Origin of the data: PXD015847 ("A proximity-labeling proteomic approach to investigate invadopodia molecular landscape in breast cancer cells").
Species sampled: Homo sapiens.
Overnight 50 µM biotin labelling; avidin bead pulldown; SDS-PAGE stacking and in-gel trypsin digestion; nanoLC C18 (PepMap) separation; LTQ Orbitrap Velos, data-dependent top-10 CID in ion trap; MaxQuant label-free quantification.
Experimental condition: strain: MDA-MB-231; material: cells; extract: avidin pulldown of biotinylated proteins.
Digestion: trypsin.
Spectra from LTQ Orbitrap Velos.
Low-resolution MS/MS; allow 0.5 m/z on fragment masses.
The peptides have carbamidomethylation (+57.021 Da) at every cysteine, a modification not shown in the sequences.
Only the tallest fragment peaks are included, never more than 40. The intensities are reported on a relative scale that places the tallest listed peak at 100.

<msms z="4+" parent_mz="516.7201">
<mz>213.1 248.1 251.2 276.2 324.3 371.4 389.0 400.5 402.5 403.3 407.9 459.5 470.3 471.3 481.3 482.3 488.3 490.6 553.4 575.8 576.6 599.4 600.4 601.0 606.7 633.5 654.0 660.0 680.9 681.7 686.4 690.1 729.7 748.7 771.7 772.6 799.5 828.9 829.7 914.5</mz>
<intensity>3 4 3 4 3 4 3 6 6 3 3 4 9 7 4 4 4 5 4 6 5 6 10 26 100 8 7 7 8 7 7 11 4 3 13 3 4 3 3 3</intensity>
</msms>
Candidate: SCCDYS(+27.99)LHVDISEWHK
Confidence: likely, 80%
Measured neutral mass: 2062.851 Da
Peak assignments: 470.3 is y3, 599.4 is y4, 686.4 is y5, 799.5 is y6, 914.5 is y7, 771.7 is y12^2, 828.9 is y13^2, 606.7 is y14^3, 248.1 is b2, 600.4 is y14-H2O^3, 690.1 is y11^2 or b11^2